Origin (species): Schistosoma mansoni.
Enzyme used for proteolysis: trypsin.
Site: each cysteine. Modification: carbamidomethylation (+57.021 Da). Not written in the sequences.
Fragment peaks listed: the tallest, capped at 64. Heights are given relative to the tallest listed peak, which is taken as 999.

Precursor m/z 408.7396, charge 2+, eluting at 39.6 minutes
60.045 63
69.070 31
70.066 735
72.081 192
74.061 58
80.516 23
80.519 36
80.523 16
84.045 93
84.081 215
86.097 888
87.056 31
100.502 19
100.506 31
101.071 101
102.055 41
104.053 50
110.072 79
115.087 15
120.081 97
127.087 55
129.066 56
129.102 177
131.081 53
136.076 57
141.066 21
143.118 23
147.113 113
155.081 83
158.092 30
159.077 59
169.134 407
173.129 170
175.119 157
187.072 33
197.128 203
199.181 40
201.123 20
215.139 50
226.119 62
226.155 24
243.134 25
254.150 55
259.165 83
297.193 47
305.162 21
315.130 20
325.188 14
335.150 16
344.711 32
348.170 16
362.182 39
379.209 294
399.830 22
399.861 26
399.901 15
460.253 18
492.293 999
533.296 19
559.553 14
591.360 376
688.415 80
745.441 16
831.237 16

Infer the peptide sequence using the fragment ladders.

Neutral mass 815.465 Da (precursor m/z 408.7396, 2+).

y-ion series, C-terminus onward, starting at 19.018 (water plus a proton):
y1 175.119: +156.101 = R
y3 379.209: +204.090 = a gap that may be F + G (this step gives no order)
y4 492.293: +113.084 = L/I
y5 591.360: +99.067 = V
y6 688.415: +97.055 = P
y7 745.441: +57.026 = G
From the last y ion to the intact peptide (MH+): 71.03 = A

b series read N-terminus first; origin at a proton (1.007):
b 129.066: +128.059 = a gap that may be Q, or A + G (this step gives no order)
b 226.119: +97.053 = P
b 325.188: +99.069 = V

Together the steps give AGPVL<204.090>R, with each open stretch written as its mass. L is written for L/I.

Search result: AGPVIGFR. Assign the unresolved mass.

GF accounts for the 204.090 gap (calc. 204.090).
Its calculated mass is 815.465 Da, and the precursor gives 815.465.

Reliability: near certain
Fragment annotation: imm P 70.066, imm V 72.081, imm L/I 86.097, a2 101.071, imm F 120.081, GP-CO internal 127.087, b2 129.066, GP internal 155.081, y1-NH3 158.092, PV-CO internal 169.134, y1 175.119, PV internal 197.128, b3 226.119, GPV internal 254.150, a4 297.193, y2-NH3 305.162, b4 325.188, y6 2+ 344.711, y3-NH3 362.182, y3 379.209, y4 492.293, y5 591.360, y6 688.415, y7 745.441